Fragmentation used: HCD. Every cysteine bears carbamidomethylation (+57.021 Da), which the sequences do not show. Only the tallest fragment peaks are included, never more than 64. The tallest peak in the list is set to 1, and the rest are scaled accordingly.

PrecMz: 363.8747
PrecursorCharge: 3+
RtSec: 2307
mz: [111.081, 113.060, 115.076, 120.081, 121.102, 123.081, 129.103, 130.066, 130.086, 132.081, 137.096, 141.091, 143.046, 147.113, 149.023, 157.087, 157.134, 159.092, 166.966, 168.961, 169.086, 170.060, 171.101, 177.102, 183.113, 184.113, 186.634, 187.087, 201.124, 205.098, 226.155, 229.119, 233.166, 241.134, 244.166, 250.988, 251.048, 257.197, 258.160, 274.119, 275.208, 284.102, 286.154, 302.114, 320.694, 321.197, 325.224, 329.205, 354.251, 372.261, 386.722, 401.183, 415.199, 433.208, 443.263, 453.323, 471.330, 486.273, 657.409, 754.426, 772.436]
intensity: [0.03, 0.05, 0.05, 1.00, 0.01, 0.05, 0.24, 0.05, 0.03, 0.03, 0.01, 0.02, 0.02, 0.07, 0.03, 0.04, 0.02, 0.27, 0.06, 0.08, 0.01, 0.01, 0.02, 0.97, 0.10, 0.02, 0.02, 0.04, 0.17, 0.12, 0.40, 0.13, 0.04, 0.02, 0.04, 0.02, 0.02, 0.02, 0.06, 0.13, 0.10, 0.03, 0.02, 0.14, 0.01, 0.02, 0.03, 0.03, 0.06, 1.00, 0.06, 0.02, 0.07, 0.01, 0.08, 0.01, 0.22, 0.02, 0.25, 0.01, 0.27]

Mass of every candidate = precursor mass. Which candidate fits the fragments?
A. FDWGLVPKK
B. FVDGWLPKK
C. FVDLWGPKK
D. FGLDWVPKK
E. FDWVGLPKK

D, namely FGLDWVPKK.

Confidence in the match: confident
Peak identities:
  120.081 imm(F)
  372.261 y3
  177.102 a2
  226.155 internal-PK
  159.092 imm(W)
  772.436 y6
  657.409 y5
  129.103 y1-H2O
  471.330 y4
  201.124 internal-LD-CO
  302.114 internal-DW
  229.119 internal-LD
  274.119 internal-DW-CO
  205.098 b2
  275.208 y2
  443.263 y7++
  147.113 y1
  415.199 b4-H2O
  258.160 internal-WV-CO
  354.251 y3-H2O
  386.722 y6++
  187.087 b2-H2O
  130.086 y1-NH3
  329.205 y5++
  325.224 internal-VPK
  286.154 internal-WV
  186.634 y3++
  257.197 y2-H2O
  401.183 internal-DWV
  433.208 b4
  754.426 y6-H2O
  320.694 y5-NH3++